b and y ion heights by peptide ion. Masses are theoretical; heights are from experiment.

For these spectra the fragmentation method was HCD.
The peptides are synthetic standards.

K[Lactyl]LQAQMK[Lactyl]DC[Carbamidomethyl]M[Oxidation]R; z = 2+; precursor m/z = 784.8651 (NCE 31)
mz=175.119 | i=999 | ann=y1+
mz=314.207 | i=804 | ann=b2+
mz=322.154 | i=46 | ann=y2+
mz=442.266 | i=699 | ann=b3+
mz=464.688 | i=260 | ann=y6++
mz=482.185 | i=32 | ann=y3+
mz=513.303 | i=121 | ann=b4+
mz=528.717 | i=32 | ann=y7++
mz=641.362 | i=25 | ann=b5+
mz=684.807 | i=172 | ann=y10++
mz=697.809 | i=47 | ann=b10++

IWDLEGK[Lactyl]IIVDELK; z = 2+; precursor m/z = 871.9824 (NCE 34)
mz=147.113 | i=155 | ann=y1+
mz=260.197 | i=172 | ann=y2+
mz=300.171 | i=373 | ann=b2+
mz=389.239 | i=123 | ann=y3+
mz=415.198 | i=999 | ann=b3+
mz=504.266 | i=368 | ann=y4+
mz=528.282 | i=58 | ann=b4+
mz=603.335 | i=389 | ann=y5+
mz=657.324 | i=47 | ann=b5+
mz=716.419 | i=470 | ann=y6+
mz=829.503 | i=303 | ann=y7+
mz=914.462 | i=54 | ann=b7+
mz=1027.546 | i=27 | ann=b8+
mz=1029.619 | i=103 | ann=y8+
mz=1086.641 | i=620 | ann=y9+
mz=1215.683 | i=374 | ann=y10+
mz=1328.767 | i=166 | ann=y11+
mz=1443.794 | i=449 | ann=y12+

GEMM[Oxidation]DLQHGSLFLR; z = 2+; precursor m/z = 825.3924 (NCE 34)
mz=175.119 | i=999 | ann=y1+
mz=187.071 | i=39 | ann=b2+
mz=288.203 | i=25 | ann=y2+
mz=318.112 | i=29 | ann=b3+
mz=692.409 | i=73 | ann=y6+
mz=829.468 | i=114 | ann=y7+
mz=957.526 | i=60 | ann=y8+
mz=1475.666 | i=572 | ann=b13+

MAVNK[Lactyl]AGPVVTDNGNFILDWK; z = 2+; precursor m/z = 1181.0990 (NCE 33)
mz=147.113 | i=379 | ann=y1+
mz=203.085 | i=726 | ann=b2+
mz=302.153 | i=361 | ann=b3+
mz=333.192 | i=999 | ann=y2+
mz=416.196 | i=394 | ann=b4+
mz=448.219 | i=611 | ann=y3+
mz=561.303 | i=615 | ann=y4+
mz=616.312 | i=746 | ann=b5+
mz=674.387 | i=312 | ann=y5+
mz=687.349 | i=402 | ann=b6+
mz=821.456 | i=182 | ann=y6+
mz=935.499 | i=156 | ann=y7+
mz=992.520 | i=282 | ann=y8+
mz=1106.563 | i=437 | ann=y9+
mz=1221.590 | i=259 | ann=y10+
mz=1322.638 | i=828 | ann=y11+
mz=1421.706 | i=542 | ann=y12+
mz=1617.827 | i=380 | ann=y14+
mz=1674.849 | i=745 | ann=y15+
mz=1745.886 | i=496 | ann=y16+

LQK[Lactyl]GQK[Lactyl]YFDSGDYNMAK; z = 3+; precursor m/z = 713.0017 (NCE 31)
mz=147.113 | i=999 | ann=y1+
mz=218.150 | i=335 | ann=y2+
mz=232.120 | i=39 | ann=y4++
mz=242.150 | i=565 | ann=b2+
mz=314.177 | i=35 | ann=b5++
mz=349.190 | i=126 | ann=y3+
mz=442.266 | i=301 | ann=b3+
mz=463.233 | i=383 | ann=y4+
mz=495.766 | i=34 | ann=b7++
mz=569.301 | i=649 | ann=b8++
mz=574.240 | i=12 | ann=y10++
mz=626.297 | i=301 | ann=y5+
mz=627.346 | i=367 | ann=b5+
mz=741.324 | i=144 | ann=y6+
mz=756.354 | i=70 | ann=b12++
mz=798.345 | i=495 | ann=y7+
mz=827.462 | i=601 | ann=b6+
mz=848.370 | i=28 | ann=y14++
mz=885.377 | i=612 | ann=y8+
mz=960.428 | i=56 | ann=b15++
mz=990.525 | i=313 | ann=b7+
mz=1000.404 | i=401 | ann=y9+
mz=1147.472 | i=299 | ann=y10+
mz=1310.536 | i=267 | ann=y11+

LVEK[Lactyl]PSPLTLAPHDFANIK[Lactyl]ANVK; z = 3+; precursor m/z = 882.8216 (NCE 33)
mz=147.113 | i=160 | ann=y1+
mz=213.160 | i=370 | ann=b2+
mz=246.181 | i=31 | ann=y2+
mz=342.202 | i=182 | ann=b3+
mz=360.224 | i=106 | ann=y3+
mz=431.261 | i=138 | ann=y4+
mz=542.318 | i=142 | ann=b4+
mz=631.377 | i=145 | ann=y5+
mz=664.852 | i=77 | ann=y11++
mz=713.378 | i=106 | ann=y12++
mz=748.896 | i=83 | ann=y13++
mz=855.962 | i=113 | ann=y15++
mz=858.504 | i=72 | ann=y7+
mz=912.504 | i=50 | ann=y16++
mz=929.541 | i=93 | ann=y8+
mz=961.031 | i=406 | ann=y17++
mz=1004.547 | i=71 | ann=y18++
mz=1053.073 | i=791 | ann=y19++
mz=1076.610 | i=230 | ann=y9+
mz=1153.131 | i=55 | ann=y20++
mz=1191.637 | i=120 | ann=y10+
mz=1328.696 | i=117 | ann=y11+
mz=1425.749 | i=999 | ann=y12+
mz=1496.786 | i=266 | ann=y13+
mz=1609.870 | i=88 | ann=y14+
mz=1710.917 | i=70 | ann=y15+

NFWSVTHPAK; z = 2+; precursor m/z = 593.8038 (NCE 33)
mz=147.113 | i=147 | ann=y1+
mz=218.150 | i=66 | ann=y2+
mz=262.119 | i=352 | ann=b2+
mz=315.203 | i=647 | ann=y3+
mz=448.198 | i=253 | ann=b3+
mz=452.262 | i=163 | ann=y4+
mz=463.248 | i=45 | ann=y8++
mz=535.230 | i=44 | ann=b4+
mz=553.309 | i=220 | ann=y5+
mz=652.378 | i=172 | ann=y6+
mz=735.346 | i=21 | ann=b6+
mz=739.410 | i=989 | ann=y7+
mz=925.489 | i=999 | ann=y8+
mz=1072.557 | i=20 | ann=y9+

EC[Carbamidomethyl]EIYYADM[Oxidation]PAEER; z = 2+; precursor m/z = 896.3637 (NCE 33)
mz=175.119 | i=999 | ann=y1+
mz=304.162 | i=253 | ann=y2+
mz=601.294 | i=367 | ann=y5+
mz=748.329 | i=313 | ann=y6+
mz=934.393 | i=304 | ann=y8+
mz=1097.457 | i=446 | ann=y9+
mz=1260.520 | i=396 | ann=y10+

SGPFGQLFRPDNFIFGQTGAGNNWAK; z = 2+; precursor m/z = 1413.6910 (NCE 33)
mz=147.113 | i=749 | ann=y1+
mz=218.150 | i=530 | ann=y2+
mz=389.182 | i=584 | ann=b4+
mz=404.229 | i=799 | ann=y3+
mz=518.272 | i=458 | ann=y4+
mz=689.337 | i=999 | ann=y6+
mz=817.395 | i=587 | ann=y8+
mz=990.516 | i=568 | ann=b9+

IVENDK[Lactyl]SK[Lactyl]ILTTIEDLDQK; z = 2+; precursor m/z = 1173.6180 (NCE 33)
mz=147.113 | i=178 | ann=y1+
mz=213.160 | i=367 | ann=b2+
mz=275.171 | i=702 | ann=y2+
mz=342.202 | i=181 | ann=b3+
mz=390.198 | i=472 | ann=y3+
mz=456.245 | i=53 | ann=b4+
mz=503.282 | i=653 | ann=y4+
mz=571.272 | i=217 | ann=b5+
mz=588.311 | i=79 | ann=y10++
mz=618.309 | i=563 | ann=y5+
mz=747.352 | i=558 | ann=y6+
mz=771.388 | i=96 | ann=b6+
mz=858.420 | i=104 | ann=b7+
mz=860.436 | i=391 | ann=y7+
mz=961.484 | i=570 | ann=y8+
mz=1058.536 | i=116 | ann=b8+
mz=1062.531 | i=800 | ann=y9+
mz=1171.620 | i=89 | ann=b9+
mz=1175.615 | i=999 | ann=y10+
mz=1288.699 | i=519 | ann=y11+
mz=1488.816 | i=214 | ann=y12+
mz=1575.848 | i=285 | ann=y13+
mz=1775.964 | i=68 | ann=y14+

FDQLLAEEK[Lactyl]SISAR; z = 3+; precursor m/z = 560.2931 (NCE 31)
mz=175.119 | i=751 | ann=y1+
mz=246.156 | i=130 | ann=y2+
mz=263.103 | i=104 | ann=b2+
mz=267.156 | i=42 | ann=y5++
mz=333.188 | i=286 | ann=y3+
mz=367.214 | i=87 | ann=y6++
mz=391.161 | i=448 | ann=b3+
mz=446.272 | i=285 | ann=y4+
mz=504.245 | i=39 | ann=b4+
mz=533.304 | i=999 | ann=y5+
mz=588.317 | i=16 | ann=y10++
mz=617.329 | i=131 | ann=b5+
mz=688.366 | i=40 | ann=b6+
mz=733.420 | i=145 | ann=y6+
mz=817.409 | i=70 | ann=b7+
mz=862.463 | i=255 | ann=y7+
mz=991.505 | i=77 | ann=y8+
mz=1175.627 | i=18 | ann=y10+
mz=1288.711 | i=7 | ann=y11+

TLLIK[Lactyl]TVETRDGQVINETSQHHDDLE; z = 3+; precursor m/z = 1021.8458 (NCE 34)
mz=148.060 | i=13 | ann=y1+
mz=215.139 | i=999 | ann=b2+
mz=261.145 | i=18 | ann=y2+
mz=328.223 | i=699 | ann=b3+
mz=441.307 | i=85 | ann=b4+
mz=541.231 | i=14 | ann=y9++
mz=628.257 | i=308 | ann=y5+
mz=641.423 | i=38 | ann=b5+
mz=662.774 | i=16 | ann=y11++
mz=742.471 | i=19 | ann=b6+
mz=764.422 | i=15 | ann=b13++
mz=765.316 | i=187 | ann=y6+
mz=893.375 | i=27 | ann=y7+
mz=980.407 | i=111 | ann=y8+
mz=996.954 | i=20 | ann=y17++
mz=1047.478 | i=89 | ann=y18++
mz=1081.454 | i=114 | ann=y9+
mz=1111.999 | i=66 | ann=y19++
mz=1161.533 | i=137 | ann=y20++
mz=1210.497 | i=72 | ann=y10+
mz=1212.057 | i=382 | ann=y21++
mz=1227.731 | i=19 | ann=b10+
mz=1312.115 | i=391 | ann=y22++
mz=1324.540 | i=205 | ann=y11+
mz=1368.657 | i=189 | ann=y23++
mz=1399.779 | i=16 | ann=b12+
mz=1425.199 | i=105 | ann=y24++
mz=1437.624 | i=108 | ann=y12+
mz=1527.838 | i=46 | ann=b13+
mz=1536.693 | i=33 | ann=y13+
mz=1626.906 | i=31 | ann=b14+
mz=1721.773 | i=53 | ann=y15+

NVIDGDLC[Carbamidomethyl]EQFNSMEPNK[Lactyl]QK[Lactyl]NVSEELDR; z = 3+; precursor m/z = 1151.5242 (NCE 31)
mz=175.119 | i=764 | ann=y1+
mz=214.119 | i=369 | ann=b2+
mz=290.146 | i=336 | ann=y2+
mz=327.203 | i=251 | ann=b3+
mz=403.230 | i=213 | ann=y3+
mz=442.230 | i=115 | ann=b4+
mz=481.233 | i=127 | ann=y8++
mz=499.251 | i=27 | ann=b5+
mz=532.273 | i=311 | ann=y4+
mz=581.291 | i=31 | ann=y9++
mz=614.278 | i=95 | ann=b6+
mz=727.362 | i=91 | ann=b7+
mz=745.378 | i=164 | ann=y11++
mz=748.347 | i=999 | ann=y6+
mz=847.416 | i=246 | ann=y7+
mz=850.926 | i=805 | ann=y13++
mz=915.447 | i=18 | ann=y14++
mz=961.458 | i=442 | ann=y8+
mz=1082.470 | i=67 | ann=b18++
mz=1161.575 | i=160 | ann=y9+
mz=1289.633 | i=148 | ann=y10+
mz=1353.113 | i=222 | ann=b22++
mz=1461.150 | i=11 | ann=b24++
mz=1489.749 | i=111 | ann=y11+
mz=1492.637 | i=13 | ann=b13+
mz=1603.792 | i=13 | ann=y12+
mz=1623.678 | i=31 | ann=b14+
mz=1700.845 | i=244 | ann=y13+
mz=1829.888 | i=115 | ann=y14+